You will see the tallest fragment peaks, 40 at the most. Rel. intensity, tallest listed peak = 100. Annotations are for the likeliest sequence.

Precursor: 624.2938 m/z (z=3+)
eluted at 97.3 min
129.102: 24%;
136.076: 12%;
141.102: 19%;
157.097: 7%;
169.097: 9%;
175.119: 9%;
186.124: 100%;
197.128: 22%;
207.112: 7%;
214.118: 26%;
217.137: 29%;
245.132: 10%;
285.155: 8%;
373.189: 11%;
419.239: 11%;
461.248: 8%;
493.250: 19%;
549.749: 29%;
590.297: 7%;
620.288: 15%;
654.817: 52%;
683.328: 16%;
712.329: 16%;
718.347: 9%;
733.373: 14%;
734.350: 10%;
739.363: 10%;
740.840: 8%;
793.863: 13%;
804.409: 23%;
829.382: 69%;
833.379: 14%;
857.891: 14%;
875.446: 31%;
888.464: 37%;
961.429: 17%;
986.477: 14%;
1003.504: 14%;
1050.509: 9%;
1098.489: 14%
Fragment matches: y1 175.119; y5 461.248; y7 718.347; y8 833.379; y9 961.429; y10 1098.489; y10++ 549.749; y12++ 654.817; y13++ 712.329; y14++ 793.863; y15++ 829.382; b2 214.118; b3 285.155; a2 186.124; immonium Y 136.076
Possible peptides:
* [Carbamidomethyl]-GVAYDPIHQDQEATGGR: 60%
Observed mass: 1869.860 Da

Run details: Conditions of this sample: organism: Synechococcus; treatment: cyanophage infection. The digesting enzyme was trypsin. Peptides were fragmented with HCD and the spectra were recorded on Q Exactive.